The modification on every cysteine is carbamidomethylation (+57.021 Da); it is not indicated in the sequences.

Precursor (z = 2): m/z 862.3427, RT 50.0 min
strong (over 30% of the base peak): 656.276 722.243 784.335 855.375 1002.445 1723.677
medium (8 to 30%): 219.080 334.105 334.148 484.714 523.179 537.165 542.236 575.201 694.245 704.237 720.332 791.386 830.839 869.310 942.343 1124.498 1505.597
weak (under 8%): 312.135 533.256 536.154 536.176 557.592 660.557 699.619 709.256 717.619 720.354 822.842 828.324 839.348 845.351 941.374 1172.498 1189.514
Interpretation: AM(ox)DSDWFAQNYM(ox)GR
Probability correct: 99%
Modified residues: oxidation on M2 and oxidation on M12 | Elemental formula: C73H102N20O25S2 | Monoisotopic mass: 1722.6766 Da | Error: -3.4 ppm | Cleavages seen: 7 of 13 | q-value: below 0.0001 | Protein: Trifunctional enzyme subunit beta, mitochondrial (HADHB, O46629) | Precursor neutral mass: 1722.671 Da | Order not shown by the fragments: A1-M2, S4-W6, Y11-R14
Annotation:
b2: 219.08
b3: 334.11
y4: 542.24
y5: 656.28
a6: 694.25
b6-18: 704.24
b6: 722.24
y6: 784.34
y7: 855.38
b7: 869.31
y8: 1002.45
y12: 1505.60
precursor: 1723.68

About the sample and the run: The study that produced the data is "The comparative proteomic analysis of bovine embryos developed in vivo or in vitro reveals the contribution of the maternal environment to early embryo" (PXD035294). The origin of the sample is Bos taurus. Digestion enzyme: trypsin. The instrument in this experiment was timsTOF.